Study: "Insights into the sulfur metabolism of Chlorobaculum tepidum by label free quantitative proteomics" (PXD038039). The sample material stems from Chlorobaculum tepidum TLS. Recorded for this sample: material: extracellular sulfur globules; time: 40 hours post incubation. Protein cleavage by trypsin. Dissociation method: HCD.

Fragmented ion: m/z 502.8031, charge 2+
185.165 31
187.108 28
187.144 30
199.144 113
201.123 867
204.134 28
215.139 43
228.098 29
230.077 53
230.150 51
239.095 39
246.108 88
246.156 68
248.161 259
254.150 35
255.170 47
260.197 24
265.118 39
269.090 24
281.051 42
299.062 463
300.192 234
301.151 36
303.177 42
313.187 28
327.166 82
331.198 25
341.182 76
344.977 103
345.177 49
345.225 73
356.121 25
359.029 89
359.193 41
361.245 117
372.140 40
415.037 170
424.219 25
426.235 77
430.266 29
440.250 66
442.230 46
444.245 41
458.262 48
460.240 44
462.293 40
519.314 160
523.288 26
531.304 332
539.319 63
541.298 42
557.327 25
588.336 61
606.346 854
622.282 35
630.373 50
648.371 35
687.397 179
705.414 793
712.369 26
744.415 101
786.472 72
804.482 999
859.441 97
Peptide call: SIVVSGTITK, probability 99%
Elemental formula: C44H81N11O15
Calculated mass: 1003.5914 Da
Matched intensity: 62%
Bond coverage: 7 of 9
Protein's organism: Chlorobaculum tepidum
Measured neutral mass: 1003.592 Da
Residues whose order the peaks leave open: S1-I2, T9-K10
Assigned peaks:
- 804.482: y_8
- 201.123: b_2
- 606.346: y_6
- 705.414: y_7
- 248.161: y_2
- 300.192: b_3
- 519.314: y_5
- 361.245: y_3
- 199.144: int(VV)
- 246.108: int(SGT)
- 786.472: y_8-H2O
- 588.336: y_6-H2O
- 230.150: y_2-H2O
- 345.177: int(VSGT)
- 215.139: int(TI)
- 359.193: int(SGTI)
- 462.293: y_4
- 187.144: int(TI-CO)
- 228.098: int(SGT-H2O)
- 187.108: int(VS)